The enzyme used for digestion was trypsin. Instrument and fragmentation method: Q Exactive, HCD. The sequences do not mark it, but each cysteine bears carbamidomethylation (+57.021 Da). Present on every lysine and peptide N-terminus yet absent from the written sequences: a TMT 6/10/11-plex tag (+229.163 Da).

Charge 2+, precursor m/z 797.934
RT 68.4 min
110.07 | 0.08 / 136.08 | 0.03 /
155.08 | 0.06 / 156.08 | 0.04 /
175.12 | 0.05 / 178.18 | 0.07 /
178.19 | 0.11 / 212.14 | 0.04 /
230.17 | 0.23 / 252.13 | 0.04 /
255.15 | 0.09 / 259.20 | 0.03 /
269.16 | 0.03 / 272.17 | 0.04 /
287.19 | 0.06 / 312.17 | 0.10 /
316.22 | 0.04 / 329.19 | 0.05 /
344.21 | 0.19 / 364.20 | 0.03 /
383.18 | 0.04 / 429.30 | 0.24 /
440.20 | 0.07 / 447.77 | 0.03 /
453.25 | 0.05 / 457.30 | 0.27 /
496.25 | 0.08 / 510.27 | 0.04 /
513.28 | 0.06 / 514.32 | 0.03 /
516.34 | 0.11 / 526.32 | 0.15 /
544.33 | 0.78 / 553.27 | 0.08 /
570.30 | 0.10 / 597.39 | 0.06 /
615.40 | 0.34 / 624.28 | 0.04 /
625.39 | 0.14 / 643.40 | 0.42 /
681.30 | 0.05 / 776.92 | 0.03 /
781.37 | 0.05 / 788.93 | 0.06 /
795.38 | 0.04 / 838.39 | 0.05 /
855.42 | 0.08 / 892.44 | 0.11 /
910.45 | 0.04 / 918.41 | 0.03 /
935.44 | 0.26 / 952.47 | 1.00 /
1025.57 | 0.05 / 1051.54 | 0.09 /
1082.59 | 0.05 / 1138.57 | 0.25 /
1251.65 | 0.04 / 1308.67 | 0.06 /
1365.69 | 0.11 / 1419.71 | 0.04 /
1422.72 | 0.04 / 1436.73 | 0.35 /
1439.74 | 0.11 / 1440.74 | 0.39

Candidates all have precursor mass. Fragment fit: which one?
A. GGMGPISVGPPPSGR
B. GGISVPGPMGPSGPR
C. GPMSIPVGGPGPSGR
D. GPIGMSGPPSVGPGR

B

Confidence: 99%
Fragment assignments: 175.12 [y1], 272.17 [y2], 329.19 [y3], 513.28 [y5], 570.30 [y6], 855.42 [y9], 952.47 [y10], 1051.54 [y11], 1138.57 [y12], 1251.65 [y13], 1308.67 [y14], 287.19 [b1], 344.21 [b2], 457.30 [b3], 544.33 [b4], 643.40 [b5], 1025.57 [b9], 1082.59 [b10], 255.15 [y2-NH3], 312.17 [y3-NH3], 496.25 [y5-NH3], 553.27 [y6-NH3], 781.37 [y8-NH3], 838.39 [y9-NH3], 935.44 [y10-NH3], 526.32 [b4-H2O], 625.39 [b5-H2O], 259.20 [a1], 316.22 [a2], 429.30 [a3], 516.34 [a4], 615.40 [a5], 788.93 [p-H2O^2], 155.08 [internal PG], 252.13 [internal PGP], 383.18 [internal PGPM], 440.20 [internal PGPMG], 230.17 [whole tag]